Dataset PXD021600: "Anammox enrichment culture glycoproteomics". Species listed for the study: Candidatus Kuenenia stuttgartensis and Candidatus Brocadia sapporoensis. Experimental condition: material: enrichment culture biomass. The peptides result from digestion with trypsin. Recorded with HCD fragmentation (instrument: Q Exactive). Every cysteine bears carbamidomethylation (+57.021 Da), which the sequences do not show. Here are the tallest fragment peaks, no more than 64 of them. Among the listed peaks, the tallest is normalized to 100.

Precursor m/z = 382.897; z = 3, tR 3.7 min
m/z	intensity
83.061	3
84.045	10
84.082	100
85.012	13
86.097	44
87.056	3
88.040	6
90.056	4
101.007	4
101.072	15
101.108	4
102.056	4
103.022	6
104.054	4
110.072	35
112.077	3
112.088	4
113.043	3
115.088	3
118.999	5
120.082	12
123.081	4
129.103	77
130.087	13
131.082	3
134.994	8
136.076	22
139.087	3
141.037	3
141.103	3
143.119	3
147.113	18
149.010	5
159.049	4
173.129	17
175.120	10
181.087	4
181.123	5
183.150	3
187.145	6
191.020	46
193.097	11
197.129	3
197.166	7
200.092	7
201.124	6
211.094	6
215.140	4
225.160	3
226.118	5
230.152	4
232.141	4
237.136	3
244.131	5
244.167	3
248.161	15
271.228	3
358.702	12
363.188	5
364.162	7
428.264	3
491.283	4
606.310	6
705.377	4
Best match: KITVVDKDTK
Match confidence: 99%
Also possible: none
Mods: none
Calculated mass: 1145.6656 Da
Bonds covered: 6 of 9
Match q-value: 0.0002
Peak labels: 147.113 = y1; 248.161 = y2; 363.188 = y3; 491.283 = y4; 606.310 = y5; 705.377 = y6; 129.103 = y1-H2O; 130.087 = y1-NH3; 230.152 = y2-H2O; 225.160 = b2-NH3; 101.108 = a1; 84.082 = imm K-NH3; 86.097 = imm L/I; 88.040 = imm D